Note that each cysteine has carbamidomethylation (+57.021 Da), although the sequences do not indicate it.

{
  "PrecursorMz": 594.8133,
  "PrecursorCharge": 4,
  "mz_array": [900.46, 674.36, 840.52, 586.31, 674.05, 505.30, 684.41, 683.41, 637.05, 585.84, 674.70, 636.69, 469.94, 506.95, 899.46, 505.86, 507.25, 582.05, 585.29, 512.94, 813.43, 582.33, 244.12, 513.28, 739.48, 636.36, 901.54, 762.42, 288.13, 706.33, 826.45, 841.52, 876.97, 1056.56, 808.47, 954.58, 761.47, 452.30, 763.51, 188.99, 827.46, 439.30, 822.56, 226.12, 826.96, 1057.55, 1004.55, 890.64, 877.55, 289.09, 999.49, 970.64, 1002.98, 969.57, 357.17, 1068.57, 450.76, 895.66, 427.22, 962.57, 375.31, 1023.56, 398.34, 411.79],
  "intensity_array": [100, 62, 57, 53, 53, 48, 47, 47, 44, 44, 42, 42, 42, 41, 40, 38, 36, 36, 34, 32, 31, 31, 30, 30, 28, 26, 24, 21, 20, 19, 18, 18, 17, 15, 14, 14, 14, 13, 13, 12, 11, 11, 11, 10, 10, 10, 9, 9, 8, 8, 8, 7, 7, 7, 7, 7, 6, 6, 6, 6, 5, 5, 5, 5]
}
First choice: QRLIITDEHNEQHEYLIPK [confident]
Formula: C105H166N30O33
Matched intensity: 30%
Backbone bonds with an ion: 10 of 18
Species: Acidithiobacillus caldus
Order not shown by the fragments: Q1-L3, H9-Q12, Y15-L16, P18-K19
Ions assigned:
y2-H2O+	226.12
y2+	244.12
y3+	357.17
b3+	398.34
y4-H2O+	452.30
y12+++	512.94
b14+++	582.05
y14+++	585.29
b16+++	674.36
b12++	739.48
y6+	762.42
y6+ M+1	763.51
b7-H2O+	822.56
y13++	826.45
b7+	840.52
b7+ M+1	841.52
y14++	876.97
y7+	899.46
b8+	969.57

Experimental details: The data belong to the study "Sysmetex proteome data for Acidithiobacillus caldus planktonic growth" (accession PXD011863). The sample was taken from Acidithiobacillus caldus. Part of a biomining project studying planktonic and mineral-attached (biofilm) cells of acidophilic bacteria during chalcopyrite bioleaching, alone or in combinations and inoculation orders. This dataset holds proteomes of planktonic Acidithiobacillus caldus cells. Experimental condition: material: planktonic cells. Proteins were digested with trypsin. The data come from LTQ Orbitrap Elite. Low-resolution MS/MS; allow 0.5 m/z on fragment masses.